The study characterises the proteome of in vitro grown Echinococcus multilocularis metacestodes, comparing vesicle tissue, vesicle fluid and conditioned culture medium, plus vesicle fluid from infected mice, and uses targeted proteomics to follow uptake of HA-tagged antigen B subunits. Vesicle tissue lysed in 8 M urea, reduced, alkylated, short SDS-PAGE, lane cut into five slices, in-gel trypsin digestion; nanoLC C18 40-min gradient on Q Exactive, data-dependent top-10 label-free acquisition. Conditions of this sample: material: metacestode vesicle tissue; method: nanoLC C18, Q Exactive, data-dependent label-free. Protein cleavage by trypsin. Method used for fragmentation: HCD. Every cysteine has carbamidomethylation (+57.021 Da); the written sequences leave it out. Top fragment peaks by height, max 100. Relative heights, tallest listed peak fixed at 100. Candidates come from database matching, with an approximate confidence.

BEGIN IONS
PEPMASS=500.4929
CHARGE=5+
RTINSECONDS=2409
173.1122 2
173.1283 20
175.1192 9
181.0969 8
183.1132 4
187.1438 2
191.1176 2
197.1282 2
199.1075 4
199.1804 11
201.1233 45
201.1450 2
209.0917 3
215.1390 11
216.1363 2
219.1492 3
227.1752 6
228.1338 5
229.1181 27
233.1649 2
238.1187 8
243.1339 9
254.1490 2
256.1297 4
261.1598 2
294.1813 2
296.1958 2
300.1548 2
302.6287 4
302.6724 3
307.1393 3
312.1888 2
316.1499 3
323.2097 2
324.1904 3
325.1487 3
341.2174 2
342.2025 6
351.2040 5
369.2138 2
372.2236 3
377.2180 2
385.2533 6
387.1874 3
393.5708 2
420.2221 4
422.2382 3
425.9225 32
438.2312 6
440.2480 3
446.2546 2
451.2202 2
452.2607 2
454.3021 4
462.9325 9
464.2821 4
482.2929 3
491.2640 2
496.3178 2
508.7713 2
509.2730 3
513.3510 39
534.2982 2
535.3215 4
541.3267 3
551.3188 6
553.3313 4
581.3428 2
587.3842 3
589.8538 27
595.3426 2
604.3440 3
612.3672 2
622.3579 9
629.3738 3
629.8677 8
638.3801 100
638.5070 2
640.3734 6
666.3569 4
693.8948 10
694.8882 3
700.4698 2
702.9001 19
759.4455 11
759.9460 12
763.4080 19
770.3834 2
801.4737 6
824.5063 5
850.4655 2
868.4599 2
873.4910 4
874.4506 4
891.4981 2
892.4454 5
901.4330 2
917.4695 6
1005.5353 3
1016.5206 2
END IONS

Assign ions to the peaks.
175.12 y(1) +R; 385.25 y(3) +PL; 513.35 y(4) +K; 824.51 y(7) +PVD; 541.33 y(9)^2 +TR; 589.85 y(10)^2 +P; 393.57 y(10)^3; 638.38 y(11)^2 +P; 425.92 y(11)^3; 702.90 y(12)^2 +E; 759.45 y(13)^2 +I; 873.49 y(15)^2 +DL; 256.13 b(3) +GPT; 369.21 b(4) +L; 482.29 b(5) +L; 553.33 b(6) +A; 640.37 b(7) +S; 496.32 y(4)-17; 581.34 y(10)-17^2; 629.37 y(11)-18^2; 629.87 y(11)-17^2; 693.89 y(12)-18^2; 238.12 b(3)-18; 351.20 b(4)-18; 464.28 b(5)-18; 535.32 b(6)-18; 622.36 b(7)-18; 850.47 b(9)-18; 228.13 a(3); 341.22 a(4); 454.30 a(5); 612.37 a(7); 173.13 internal SI-28; 181.10 internal PT-18; 183.11 internal SI-18; 187.14 internal TL-28; 197.13 internal PV; 199.11 internal PT; 199.18 internal LL-28; 201.12 internal SI; 215.14 internal TL; 227.18 internal LL; 229.12 internal ID; 243.13 internal IE; 316.15 internal SID; 342.20 internal IDL; 387.19 internal ASID; 440.25 internal PVDK; 452.26 internal PPTR; 666.36 internal PTRPVD; 759.95 y(13)^2+i

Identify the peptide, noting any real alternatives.
  GPTLLASIDLIEPPTRPVDKPLR [99%]

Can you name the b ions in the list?
b3, b4, b5, b6 and b7.